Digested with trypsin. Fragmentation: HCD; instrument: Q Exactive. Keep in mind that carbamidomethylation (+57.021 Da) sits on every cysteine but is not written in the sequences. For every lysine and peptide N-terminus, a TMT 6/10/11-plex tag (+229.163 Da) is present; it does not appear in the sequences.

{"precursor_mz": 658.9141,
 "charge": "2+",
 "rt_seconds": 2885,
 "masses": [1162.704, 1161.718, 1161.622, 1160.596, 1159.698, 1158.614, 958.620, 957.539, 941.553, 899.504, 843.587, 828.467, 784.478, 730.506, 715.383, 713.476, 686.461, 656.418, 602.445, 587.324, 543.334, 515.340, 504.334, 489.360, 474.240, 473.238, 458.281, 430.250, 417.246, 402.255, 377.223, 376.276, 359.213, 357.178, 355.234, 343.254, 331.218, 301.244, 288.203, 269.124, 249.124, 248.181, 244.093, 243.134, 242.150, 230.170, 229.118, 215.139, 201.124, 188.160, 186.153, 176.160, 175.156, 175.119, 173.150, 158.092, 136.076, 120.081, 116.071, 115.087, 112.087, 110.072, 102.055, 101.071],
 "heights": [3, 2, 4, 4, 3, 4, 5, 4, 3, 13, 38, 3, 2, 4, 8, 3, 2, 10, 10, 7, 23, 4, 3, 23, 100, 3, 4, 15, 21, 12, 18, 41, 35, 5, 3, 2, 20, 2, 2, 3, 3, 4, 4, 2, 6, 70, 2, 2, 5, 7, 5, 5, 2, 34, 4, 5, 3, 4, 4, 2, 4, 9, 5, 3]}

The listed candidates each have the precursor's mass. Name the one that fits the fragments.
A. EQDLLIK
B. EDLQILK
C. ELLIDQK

Answer: B (EDLQILK).

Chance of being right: 90%
Could also be: EDIQLLK 10%
Peak annotations for the leading candidate: 101.071 is Imm-Q; 102.055 is Imm-E; 201.124 is internal-DL-CO; 229.118 is internal-DL; 230.170 is tag ion; 242.150 is internal-LQ; 331.218 is a1; 355.234 is internal-LQI; 357.178 is internal-DLQ; 359.213 is b1; 376.276 is y1; 474.240 is b2; 489.360 is y2; 587.324 is b3; 602.445 is y3; 713.476 is y4-NH3; 715.383 is b4; 730.506 is y4; 828.467 is b5; 843.587 is y5; 941.553 is b6; 958.620 is y6
Likely also present: EALIQDLER, charge 2, m/z 658.38; its peaks: 175.119 is y1; 417.246 is y3; 430.250 is b2; 543.334 is b3; 656.418 is b4; 784.478 is b5; 899.504 is b6; 957.539 is y8